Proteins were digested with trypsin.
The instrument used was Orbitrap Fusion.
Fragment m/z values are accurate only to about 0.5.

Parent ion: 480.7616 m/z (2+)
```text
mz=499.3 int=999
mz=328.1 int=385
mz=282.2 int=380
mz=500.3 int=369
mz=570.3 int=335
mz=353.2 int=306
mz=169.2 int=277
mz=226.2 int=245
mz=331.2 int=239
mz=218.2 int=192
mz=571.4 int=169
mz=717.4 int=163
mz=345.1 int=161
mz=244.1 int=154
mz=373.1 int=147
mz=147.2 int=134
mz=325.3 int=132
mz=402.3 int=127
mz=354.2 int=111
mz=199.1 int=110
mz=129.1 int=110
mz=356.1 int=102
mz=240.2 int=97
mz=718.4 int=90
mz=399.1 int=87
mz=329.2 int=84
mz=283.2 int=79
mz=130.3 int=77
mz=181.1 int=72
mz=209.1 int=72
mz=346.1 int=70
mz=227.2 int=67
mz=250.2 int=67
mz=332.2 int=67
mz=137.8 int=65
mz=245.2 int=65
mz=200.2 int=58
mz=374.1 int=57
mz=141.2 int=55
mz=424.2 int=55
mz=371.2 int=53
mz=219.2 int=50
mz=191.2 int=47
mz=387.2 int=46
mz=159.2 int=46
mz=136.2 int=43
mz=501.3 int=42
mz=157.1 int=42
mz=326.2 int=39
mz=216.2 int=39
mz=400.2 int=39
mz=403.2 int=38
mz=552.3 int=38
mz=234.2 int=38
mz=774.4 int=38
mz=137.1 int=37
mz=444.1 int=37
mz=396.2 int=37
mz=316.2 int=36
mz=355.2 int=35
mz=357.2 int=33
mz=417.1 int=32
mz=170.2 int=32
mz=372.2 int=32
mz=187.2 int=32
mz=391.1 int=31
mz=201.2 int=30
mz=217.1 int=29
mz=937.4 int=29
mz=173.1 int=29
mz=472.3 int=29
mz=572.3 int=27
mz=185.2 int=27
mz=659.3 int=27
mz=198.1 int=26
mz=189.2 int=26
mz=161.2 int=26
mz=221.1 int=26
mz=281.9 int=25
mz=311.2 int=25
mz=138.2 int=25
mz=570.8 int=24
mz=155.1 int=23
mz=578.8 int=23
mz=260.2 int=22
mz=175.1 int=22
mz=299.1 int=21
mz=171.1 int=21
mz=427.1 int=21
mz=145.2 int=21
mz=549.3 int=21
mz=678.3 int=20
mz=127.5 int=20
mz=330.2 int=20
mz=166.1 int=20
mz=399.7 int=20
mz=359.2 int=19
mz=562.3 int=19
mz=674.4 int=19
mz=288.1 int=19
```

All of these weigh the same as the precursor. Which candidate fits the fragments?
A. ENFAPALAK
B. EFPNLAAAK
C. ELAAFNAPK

A (ENFAPALAK).

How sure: 0.99
Labelled peaks: y1-H2O = 129.1; y1 = 147.2; a2 = 216.2; y2 = 218.2; b2-H2O = 226.2; b2 = 244.1; y3 = 331.2; b3-H2O = 373.1; b3 = 391.1; y4 = 402.3; y4 13C = 403.2; y5 = 499.3; y5 13C = 500.3; y6 = 570.3; y7 = 717.4; y7 13C = 718.4